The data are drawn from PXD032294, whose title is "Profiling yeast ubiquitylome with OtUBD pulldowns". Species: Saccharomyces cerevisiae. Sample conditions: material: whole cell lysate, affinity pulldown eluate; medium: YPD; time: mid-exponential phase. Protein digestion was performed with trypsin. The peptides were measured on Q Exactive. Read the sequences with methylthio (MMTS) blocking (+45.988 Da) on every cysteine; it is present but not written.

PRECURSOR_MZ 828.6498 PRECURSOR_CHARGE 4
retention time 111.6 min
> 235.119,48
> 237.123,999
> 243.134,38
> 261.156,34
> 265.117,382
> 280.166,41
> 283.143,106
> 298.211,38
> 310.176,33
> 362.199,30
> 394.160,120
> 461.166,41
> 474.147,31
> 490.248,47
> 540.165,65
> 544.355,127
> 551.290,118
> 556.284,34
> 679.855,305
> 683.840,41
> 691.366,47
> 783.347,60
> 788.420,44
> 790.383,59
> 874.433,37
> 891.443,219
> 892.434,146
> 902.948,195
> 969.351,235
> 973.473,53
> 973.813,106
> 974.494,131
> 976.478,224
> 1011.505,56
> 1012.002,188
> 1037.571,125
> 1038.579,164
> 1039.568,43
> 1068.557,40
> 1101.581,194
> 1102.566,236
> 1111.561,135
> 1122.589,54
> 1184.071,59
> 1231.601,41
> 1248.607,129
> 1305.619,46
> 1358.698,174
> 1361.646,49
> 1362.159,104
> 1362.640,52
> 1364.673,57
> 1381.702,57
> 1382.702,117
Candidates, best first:
* TYEPVLNEDDLAFGGEANKHHWEDLQKR (prob. 90%)
Modifications: none; Calculated mass: 3310.5643 Da; Error: +1.7 ppm; Bond coverage: 12 of 27; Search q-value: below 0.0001; Protein's organism: Saccharomyces cerevisiae; Stretches of unproven order: T1-Y2, P4-V5, L6-L11, G15-K19, E23-D24, L25-R28
Annotated peaks: a_2 = 237.123 | b_2 = 265.117 | y_10-H2O^2+ = 679.855 | y_16^2+ = 976.478 | y_15^2+ = 902.948 | y_17^2+ = 1012.002 | y_10-H2O = 1358.698 | y_8 = 1111.561 | y_7 = 974.494 | y_9 = 1248.607 | y_4 = 544.355 | b_3 = 394.160 | y_25^3+ isotope = 973.813 | y_23^2+ isotope = 1362.159 | y_25^3+ = 973.473 | y_23^2+ = 1361.646 | y_6 = 788.420 | y_9-NH3 = 1231.601 | y_14^2+ = 874.433 | y_8^2+ = 556.284 | int(NEDD) = 474.147